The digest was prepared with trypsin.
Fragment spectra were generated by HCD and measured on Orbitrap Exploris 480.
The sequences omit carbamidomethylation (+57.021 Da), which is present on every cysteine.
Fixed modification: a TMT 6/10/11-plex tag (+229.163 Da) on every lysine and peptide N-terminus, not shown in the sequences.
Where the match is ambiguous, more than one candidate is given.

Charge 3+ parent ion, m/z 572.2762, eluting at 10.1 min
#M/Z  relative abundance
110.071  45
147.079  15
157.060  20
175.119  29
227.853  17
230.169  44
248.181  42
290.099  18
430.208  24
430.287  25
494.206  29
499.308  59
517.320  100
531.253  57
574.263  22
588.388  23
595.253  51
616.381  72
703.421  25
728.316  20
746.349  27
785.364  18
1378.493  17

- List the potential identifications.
  VTSVSSDSQTGM(+15.99)DR (99%)

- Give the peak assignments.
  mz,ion
175.12,y1
230.17,whole tag
290.10,internal SSD
430.21,y4-CH4SO
430.29,b2
494.21,y4
499.31,b3-H2O
517.32,b3
531.25,y5-CH4SO
595.25,y5
616.38,b4
703.42,b5
746.35,y7-CH4SO

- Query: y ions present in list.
  y1, y4 and y5.

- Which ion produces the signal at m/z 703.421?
  m/z 703.421 is assigned as b5, that is, the first 5 residues (VTSVS), charge 1+.

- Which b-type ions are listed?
  b2, b3, b4 and b5.

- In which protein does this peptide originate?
  Receptor-type tyrosine-protein phosphatase zeta (PTPRZ1, P23471), residues 1487 to 1500.